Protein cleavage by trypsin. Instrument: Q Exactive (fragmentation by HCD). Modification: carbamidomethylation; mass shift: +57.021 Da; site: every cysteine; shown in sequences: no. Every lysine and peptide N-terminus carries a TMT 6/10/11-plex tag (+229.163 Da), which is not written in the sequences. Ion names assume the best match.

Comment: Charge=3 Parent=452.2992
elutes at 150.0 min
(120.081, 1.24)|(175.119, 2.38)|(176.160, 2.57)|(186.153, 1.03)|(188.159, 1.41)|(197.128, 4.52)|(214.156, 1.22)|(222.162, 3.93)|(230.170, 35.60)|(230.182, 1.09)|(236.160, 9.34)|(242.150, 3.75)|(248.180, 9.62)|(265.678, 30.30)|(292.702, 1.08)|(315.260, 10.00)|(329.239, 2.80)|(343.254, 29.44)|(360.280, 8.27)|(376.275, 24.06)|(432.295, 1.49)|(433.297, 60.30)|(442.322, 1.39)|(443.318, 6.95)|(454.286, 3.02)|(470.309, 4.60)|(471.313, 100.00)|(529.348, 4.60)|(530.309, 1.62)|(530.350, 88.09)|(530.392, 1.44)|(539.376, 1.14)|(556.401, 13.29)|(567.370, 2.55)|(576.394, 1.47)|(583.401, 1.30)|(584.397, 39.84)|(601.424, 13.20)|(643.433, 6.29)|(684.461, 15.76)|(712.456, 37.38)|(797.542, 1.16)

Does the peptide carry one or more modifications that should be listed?
The answer is no.

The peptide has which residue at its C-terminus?
Lysine (K)

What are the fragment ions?
376.275 = y1 +K, 433.297 = y2 +G, 530.350 = y3 +P, 265.678 = y3^2, 643.433 = y4 +L, 343.254 = b1 +I, 471.313 = b2 +Q, 584.397 = b3 +L, 712.456 = b4 +Q, 454.286 = b2-17, 567.370 = b3-17, 315.260 = a1, 443.318 = a2, 556.401 = a3, 684.461 = a4, 214.156 = int(QL-28), 242.150 = int(QL), 230.170 = whole tag

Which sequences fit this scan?
  IQLQLPGK (confident)

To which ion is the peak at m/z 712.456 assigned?
m/z 712.456 is b4: the first 4 residues (IQLQ), charge 1+.

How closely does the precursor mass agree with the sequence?
The error is +0.6 ppm, given a calculated m/z of 452.2989.

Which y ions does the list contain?
y1, y2, y3 and y4.